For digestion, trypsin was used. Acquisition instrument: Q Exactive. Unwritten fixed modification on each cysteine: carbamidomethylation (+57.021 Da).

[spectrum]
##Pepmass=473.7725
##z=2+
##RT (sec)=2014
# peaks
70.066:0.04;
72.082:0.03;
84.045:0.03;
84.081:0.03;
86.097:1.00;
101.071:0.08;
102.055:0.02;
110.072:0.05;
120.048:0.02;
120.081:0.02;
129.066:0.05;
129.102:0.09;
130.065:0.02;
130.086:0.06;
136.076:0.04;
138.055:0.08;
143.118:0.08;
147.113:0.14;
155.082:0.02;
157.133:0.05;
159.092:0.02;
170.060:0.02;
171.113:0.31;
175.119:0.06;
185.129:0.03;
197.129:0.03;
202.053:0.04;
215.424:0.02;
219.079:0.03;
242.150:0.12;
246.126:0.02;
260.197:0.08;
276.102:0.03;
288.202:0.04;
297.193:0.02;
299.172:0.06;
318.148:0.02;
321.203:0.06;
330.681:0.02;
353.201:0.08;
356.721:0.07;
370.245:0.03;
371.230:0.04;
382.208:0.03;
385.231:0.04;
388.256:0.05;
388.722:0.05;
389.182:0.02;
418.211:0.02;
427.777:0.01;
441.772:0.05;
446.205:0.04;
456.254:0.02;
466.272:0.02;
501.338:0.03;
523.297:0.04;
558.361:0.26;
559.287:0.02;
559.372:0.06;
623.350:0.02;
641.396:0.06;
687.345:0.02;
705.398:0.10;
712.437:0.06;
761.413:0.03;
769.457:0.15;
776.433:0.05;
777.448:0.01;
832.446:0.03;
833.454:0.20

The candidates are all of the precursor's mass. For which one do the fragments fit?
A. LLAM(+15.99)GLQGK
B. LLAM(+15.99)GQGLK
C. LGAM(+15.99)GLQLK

The answer is C, LGAM(+15.99)GLQLK. Matched fragment ions of the b and y series: 2 for A, 4 for B and 16 for C.

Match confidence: very strong
Marked peaks:
m/z 84.045: imm(Q-NH3)
m/z 84.081: imm(K-NH3)
m/z 86.097: imm(L/I)
m/z 101.071: imm(Q)
m/z 129.066: internal GA
m/z 129.102: y1-H2O
m/z 130.086: y1-NH3
m/z 143.118: a2
m/z 147.113: y1
m/z 171.113: b2
m/z 219.079: internal AM(+15.99)
m/z 242.150: b3
m/z 260.197: y2
m/z 276.102: internal GAM(+15.99)
m/z 299.172: internal GLQ
m/z 318.148: internal M(+15.99)GL
m/z 321.203: y6-CH4SO^2
m/z 353.201: y6^2
m/z 356.721: y7-CH4SO^2
m/z 370.245: y3-H2O
m/z 371.230: y3-NH3
m/z 382.208: b5-CH4SO
m/z 388.256: y3
m/z 388.722: y7^2
m/z 389.182: b4
m/z 418.211: a5
m/z 441.772: parent-CH4SO^2
m/z 446.205: b5
m/z 501.338: y4
m/z 558.361: y5
m/z 559.287: b6
m/z 623.350: b7-CH4SO
m/z 641.396: y6-CH4SO
m/z 687.345: b7
m/z 705.398: y6
m/z 712.437: y7-CH4SO
m/z 769.457: y8-CH4SO
m/z 776.433: y7
m/z 833.454: y8